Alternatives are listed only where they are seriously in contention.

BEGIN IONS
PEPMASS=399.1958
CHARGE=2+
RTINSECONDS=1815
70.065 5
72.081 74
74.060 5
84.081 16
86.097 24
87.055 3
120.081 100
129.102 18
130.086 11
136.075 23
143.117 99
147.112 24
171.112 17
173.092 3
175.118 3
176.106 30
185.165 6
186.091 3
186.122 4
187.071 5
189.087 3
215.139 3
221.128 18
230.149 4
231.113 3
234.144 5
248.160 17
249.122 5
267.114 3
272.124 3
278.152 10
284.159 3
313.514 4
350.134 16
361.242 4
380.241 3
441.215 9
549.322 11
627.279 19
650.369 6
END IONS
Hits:
#1 AVGEYMK	0.95
Modified residues: none; Molecular formula: C35H56N8O11S; Theoretical neutral mass: 796.3789 Da; Precursor mass error: -2.4 ppm; Bond coverage: 4 of 6; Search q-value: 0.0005; Protein match: Signal recognition particle subunit SEC65 (SEC65, P29478); Residues: 188-194; Observed mass: 796.377 Da
Annotation: 72.081 Imm-V; 84.081 Imm-K-NH3; 129.102 y(1)-H2O; 130.086 y(1)-NH3; 136.075 Imm-Y; 143.117 a(2); 147.112 y(1); 171.112 b(2); 187.071 internal GE; 278.152 y(2); 350.134 internal GEY; 441.215 y(3); 627.279 y(5)

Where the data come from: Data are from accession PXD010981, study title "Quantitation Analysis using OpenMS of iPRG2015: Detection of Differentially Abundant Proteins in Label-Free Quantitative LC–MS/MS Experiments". The sample was sourced from Saccharomyces cerevisiae. Experimental condition: strain: S288c (ATCC 204508); material: tryptic digest of whole cells with spiked-in protein digests; spike-in mixture: sample 1. Proteins were cut into peptides with trypsin. Note that the data were acquired on Q Exactive with HCD fragmentation.